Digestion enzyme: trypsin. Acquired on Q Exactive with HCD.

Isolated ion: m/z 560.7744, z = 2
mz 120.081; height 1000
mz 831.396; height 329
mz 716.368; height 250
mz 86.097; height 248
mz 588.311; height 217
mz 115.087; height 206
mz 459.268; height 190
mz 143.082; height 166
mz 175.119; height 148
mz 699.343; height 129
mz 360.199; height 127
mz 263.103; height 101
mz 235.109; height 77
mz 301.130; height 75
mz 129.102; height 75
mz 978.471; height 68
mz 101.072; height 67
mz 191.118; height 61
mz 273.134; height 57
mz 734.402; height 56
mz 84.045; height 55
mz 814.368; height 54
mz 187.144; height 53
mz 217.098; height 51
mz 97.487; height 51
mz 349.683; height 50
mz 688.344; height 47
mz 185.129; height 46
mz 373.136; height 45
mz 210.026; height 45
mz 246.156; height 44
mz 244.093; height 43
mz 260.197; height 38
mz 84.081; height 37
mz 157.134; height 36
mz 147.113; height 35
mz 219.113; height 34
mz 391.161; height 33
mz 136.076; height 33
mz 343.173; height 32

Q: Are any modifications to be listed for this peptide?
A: No, none.

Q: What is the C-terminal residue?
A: R, arginine.

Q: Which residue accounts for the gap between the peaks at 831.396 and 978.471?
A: The interval measures 147.075 and matches phenylalanine (F), residue mass 147.068.

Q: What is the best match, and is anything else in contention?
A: AAFDQEVNAR, 99%

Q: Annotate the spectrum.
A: 84.05 [E-H2O immonium], 101.07 [Q immonium], 115.09 [a2], 120.08 [F immonium], 143.08 [b2], 175.12 [y1], 191.12 [int(AF-CO)], 219.11 [int(AF)], 235.11 [int(FD-CO)], 244.09 [int(DQ)], 246.16 [y2], 263.10 [int(FD)], 343.17 [y3-NH3], 349.68 [y6-H2O 2+], 360.20 [y3], 373.14 [int(DQE)], 391.16 [int(FDQ)], 459.27 [y4], 588.31 [y5], 699.34 [y6-NH3], 716.37 [y6], 814.37 [y7-NH3], 831.40 [y7], 978.47 [y8]

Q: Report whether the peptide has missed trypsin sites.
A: Missed sites: 0.

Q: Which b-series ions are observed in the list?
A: b2.